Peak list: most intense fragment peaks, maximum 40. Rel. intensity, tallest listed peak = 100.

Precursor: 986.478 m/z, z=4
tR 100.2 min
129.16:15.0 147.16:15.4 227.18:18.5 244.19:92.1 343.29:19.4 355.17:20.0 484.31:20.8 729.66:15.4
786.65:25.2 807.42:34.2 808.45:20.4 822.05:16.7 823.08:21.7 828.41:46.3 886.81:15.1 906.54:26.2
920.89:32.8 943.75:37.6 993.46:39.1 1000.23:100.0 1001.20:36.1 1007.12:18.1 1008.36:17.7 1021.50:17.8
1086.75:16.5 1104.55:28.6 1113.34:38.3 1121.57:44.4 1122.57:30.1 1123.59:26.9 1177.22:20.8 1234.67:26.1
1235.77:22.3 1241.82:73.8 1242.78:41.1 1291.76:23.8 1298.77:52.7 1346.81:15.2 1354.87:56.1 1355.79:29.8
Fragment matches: {"147.16": "y1", "244.19": "y2", "343.29": "y3", "807.42": "y7", "906.54": "y8", "993.46": "y9", "1121.57": "y10", "1234.67": "y11", "1086.75": "y19^2+", "786.65": "b14^2+", "822.05": "b15^2+", "886.81": "b16^2+", "943.75": "b17^2+", "1000.23": "b18^2+", "1113.34": "b20^2+", "1241.82": "b22^2+", "828.41": "b22^3+", "1298.77": "b23^2+", "129.16": "y1-H2O", "227.18": "y2-NH3", "1104.55": "y10-NH3 or b20-H2O^2+", "808.45": "y7 isotope", "1122.57": "y10 isotope", "1235.77": "y11 isotope"}
Hits: {"EKEERGEAVDEGEIAEN[+0.9840]LPEQEILIQSVCETMVPK": "possible, 40%", "EKEERGEAVDEGEIAENLPEQ[+0.9840]EILIQSVCETMVPK": "unlikely, 15%", "EKEERGEAVDEGEIAENLPEQEILIQSVCETMVPK isolated at M+1": "unlikely, 10%"}
Neutral mass: 3941.883 Da

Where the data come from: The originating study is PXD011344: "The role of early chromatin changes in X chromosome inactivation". Organism of origin: Mus musculus. Experimental condition: strain: TX1072 female embryonic stem cell line or derived clone; material: embryonic stem cell nuclear extract; extract: anti-FLAG immunoprecipitation, on-bead digest. The peptides result from digestion with trypsin. Mass spectrometer: Orbitrap Fusion. Fragmentation method: HCD. Fragment masses are of low resolution, good to about 0.5 m/z.